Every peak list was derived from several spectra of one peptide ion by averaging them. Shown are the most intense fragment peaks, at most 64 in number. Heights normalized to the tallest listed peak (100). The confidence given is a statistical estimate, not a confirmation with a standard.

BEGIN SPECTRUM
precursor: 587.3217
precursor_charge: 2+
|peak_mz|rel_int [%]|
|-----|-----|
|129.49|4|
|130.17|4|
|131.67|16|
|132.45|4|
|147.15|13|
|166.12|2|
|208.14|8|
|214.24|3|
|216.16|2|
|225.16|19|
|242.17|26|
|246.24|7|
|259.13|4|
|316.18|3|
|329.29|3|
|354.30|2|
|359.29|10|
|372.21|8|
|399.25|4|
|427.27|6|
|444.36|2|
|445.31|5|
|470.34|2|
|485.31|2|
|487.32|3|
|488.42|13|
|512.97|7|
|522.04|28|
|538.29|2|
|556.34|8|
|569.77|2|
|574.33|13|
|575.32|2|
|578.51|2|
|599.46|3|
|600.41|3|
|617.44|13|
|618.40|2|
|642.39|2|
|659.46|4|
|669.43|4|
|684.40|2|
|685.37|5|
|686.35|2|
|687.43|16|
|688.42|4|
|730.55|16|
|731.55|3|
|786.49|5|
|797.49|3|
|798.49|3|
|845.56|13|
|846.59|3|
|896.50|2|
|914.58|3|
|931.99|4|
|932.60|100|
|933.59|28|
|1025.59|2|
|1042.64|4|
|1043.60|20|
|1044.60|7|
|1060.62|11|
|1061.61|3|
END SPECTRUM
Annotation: y1 +K at 147.15, y2 +V at 246.24, y3 +L at 359.29, y4 +E at 488.42, y5 +E at 617.44, y6 +L at 730.55, y7 +D at 845.56, y8 +S at 932.60, y9 +Q at 1060.62, b2 +IQ at 242.17, b3 +S at 329.29, b4 +D at 444.36, y1-17 at 130.17, y4-18 at 470.34, y5-18 at 599.46, y5-17 at 600.41, y8-18 at 914.58, y9-18 at 1042.64, y9-17 at 1043.60, y9-18^2 at 522.04, b2-17 at 225.16, b4-17 at 427.27, b6-17 at 669.43, b7-18 at 797.49, a2 at 214.24, prec-18^2 at 578.51, y5 M+1 at 618.40, y6 M+1 at 731.55, y7 M+1 at 846.59, y8 M+1 at 933.59, y9-17 M+1 at 1044.60, y9 M+1 at 1061.61
What it could be:
1) IQSDLEELVK (confident)
Modified residues: none | Molecular formula: C51H88N12O19 | Calculated mass: 1172.6289 Da | Stretches of unproven order: none

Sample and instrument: In terms of species, the sample is from Zea mays. The fragmentation method was HCD. Fragment m/z values are accurate only to about 0.5.